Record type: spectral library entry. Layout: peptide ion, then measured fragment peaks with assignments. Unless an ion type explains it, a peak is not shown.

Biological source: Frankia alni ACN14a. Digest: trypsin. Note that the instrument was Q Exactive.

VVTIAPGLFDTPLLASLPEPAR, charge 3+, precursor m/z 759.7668
171.114 42 int GL
171.149 125 a2
173.129 39 int VT-CO
175.119 161 y1
183.150 66 int PL-CO
187.144 89 int TI-CO
199.144 121 b2
201.124 52 int VT
211.144 69 int PL
215.139 97 int TI
268.166 100 int PGL
282.181 181 b3-H2O
285.156 54 y5(2+)
286.177 87 int TIA
300.192 131 b3
326.180 78 y3-NH3
343.209 263 y3
385.242 125 int VTIA
395.266 125 b4-H2O
413.279 58 b4
415.235 42 int PGLF
466.303 83 b5-H2O
472.249 36 y4
484.314 72 b5
530.261 125 int PGLFD
552.279 36 y5-NH3
569.305 999 y5
631.310 82 int PGLFDT
682.388 126 y6
769.421 345 y7
840.459 340 y8
953.544 160 y9
1066.633 42 y10
1096.600 45 b11-H2O
1163.681 217 y11
1264.734 50 y12
1379.753 51 y13
1526.830 39 y14
Certainty: confident